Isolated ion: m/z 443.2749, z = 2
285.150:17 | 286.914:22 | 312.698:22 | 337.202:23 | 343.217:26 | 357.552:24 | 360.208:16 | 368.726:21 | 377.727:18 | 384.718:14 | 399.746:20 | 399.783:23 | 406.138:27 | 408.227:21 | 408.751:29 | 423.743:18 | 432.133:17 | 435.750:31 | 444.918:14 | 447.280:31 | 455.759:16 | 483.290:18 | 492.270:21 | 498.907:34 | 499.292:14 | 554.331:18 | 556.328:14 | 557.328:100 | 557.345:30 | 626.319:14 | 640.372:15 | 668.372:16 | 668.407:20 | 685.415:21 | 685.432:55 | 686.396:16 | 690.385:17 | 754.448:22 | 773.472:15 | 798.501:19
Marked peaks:
- y6²⁺, 343.217
- b7-H2O²⁺, 368.726
- b7²⁺, 377.727
- internal-KPEK, 483.290
- y5, 557.328
- y6-NH3, 668.407
- y6, 685.432
- b7, 754.448
- y7, 798.501
First choice: SLKPEKAL
Match confidence: high
Mods: none; Calculated mass: 884.5331 Da; Error: +2.4 ppm; Backbone bonds with an ion: 4 of 7; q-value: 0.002; Residues whose order the peaks leave open: P4-A7

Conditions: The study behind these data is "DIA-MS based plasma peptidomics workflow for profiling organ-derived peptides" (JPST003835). Derived from Mus musculus. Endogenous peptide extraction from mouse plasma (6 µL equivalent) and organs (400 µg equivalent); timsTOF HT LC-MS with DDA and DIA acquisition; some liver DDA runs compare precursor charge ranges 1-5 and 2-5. Recorded for this sample: material: liver; extract: endogenous peptide extract. Protease treatment was omitted before the peptides were measured. Instrument = timsTOF HT.